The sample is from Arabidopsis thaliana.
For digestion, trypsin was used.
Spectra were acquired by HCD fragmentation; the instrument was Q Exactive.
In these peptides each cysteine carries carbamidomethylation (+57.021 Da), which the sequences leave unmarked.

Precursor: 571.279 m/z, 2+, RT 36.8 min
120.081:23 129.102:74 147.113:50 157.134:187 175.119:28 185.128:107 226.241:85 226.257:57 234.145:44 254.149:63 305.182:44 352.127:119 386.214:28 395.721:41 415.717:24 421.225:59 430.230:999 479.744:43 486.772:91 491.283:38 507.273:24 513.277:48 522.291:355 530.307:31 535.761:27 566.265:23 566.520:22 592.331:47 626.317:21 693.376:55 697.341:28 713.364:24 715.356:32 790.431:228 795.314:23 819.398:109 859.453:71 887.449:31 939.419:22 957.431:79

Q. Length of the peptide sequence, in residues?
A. Number of residues: 11.

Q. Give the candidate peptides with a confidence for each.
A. {"ALS[Phospho]PTTSVASK": "99%"}

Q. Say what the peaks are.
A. y1 at 147.113; y2 at 234.145; y3 at 305.182; y5 at 491.283; y6 at 592.331; y7 at 693.376; y8 at 790.431; y8 2+ at 395.721; y9 at 957.431; y10 2+ at 535.761; b2 at 185.128; b3 at 352.127; y1-H2O at 129.102; y9-H3PO4 at 859.453; y9-H2O at 939.419; y9-H3PO4 2+ at 430.230; y10-H3PO4 2+ at 486.772; b3-H3PO4 at 254.149; a2 at 157.134; precursor-H3PO4 2+ at 522.291

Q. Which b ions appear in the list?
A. b2 and b3.

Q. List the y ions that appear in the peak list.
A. y1, y2, y3, y5, y6, y7, y8, y9 and y10.